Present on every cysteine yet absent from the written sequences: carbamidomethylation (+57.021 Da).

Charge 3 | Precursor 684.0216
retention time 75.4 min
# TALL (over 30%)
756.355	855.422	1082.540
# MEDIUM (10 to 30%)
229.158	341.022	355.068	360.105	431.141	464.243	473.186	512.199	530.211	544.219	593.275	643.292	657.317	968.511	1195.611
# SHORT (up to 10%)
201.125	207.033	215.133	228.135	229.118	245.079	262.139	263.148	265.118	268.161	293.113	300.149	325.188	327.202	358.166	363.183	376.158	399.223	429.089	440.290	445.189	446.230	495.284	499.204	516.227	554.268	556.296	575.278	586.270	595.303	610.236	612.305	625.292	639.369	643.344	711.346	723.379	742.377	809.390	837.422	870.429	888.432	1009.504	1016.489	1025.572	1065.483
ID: VADEDLIVLNLVYETTDK [0.99]
Theoretical neutral mass: 2049.0518 Da | Matched intensity: 61% | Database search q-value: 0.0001 | Protein's organism: Oncorhynchus mykiss
Ion assignments:
- 262.139: y2
- 363.183: y3
- 464.243: y4
- 593.275: y5
- 756.355: y6
- 855.422: y7
- 1082.540: y9
- 1195.611: y10
- 530.211: b5
- 643.292: b6
- 968.511: b9
- 446.230: y4-H2O
- 575.278: y5-H2O
- 512.199: b5-H2O
- 625.292: b6-H2O
- 837.422: b8-H2O
- 201.125: internal DL-CO
- 228.135: internal LN
- 229.118: internal DL
- 245.079: internal DE
- 265.118: internal YE-CO
- 293.113: internal YE
- 327.202: internal VLN
- 360.105: internal DED
- 431.141: internal ADED
- 473.186: internal DEDL

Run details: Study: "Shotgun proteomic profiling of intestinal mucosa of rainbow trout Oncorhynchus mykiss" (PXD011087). Species sampled: Oncorhynchus mykiss. Experimental condition: material: posterior intestinal mucosa; treatment: mock exposure (sterile tryptic soya broth); time: 3 days post exposure; extract: FASP tryptic digest. The digestion used trypsin. MS instrument: TripleTOF 5600.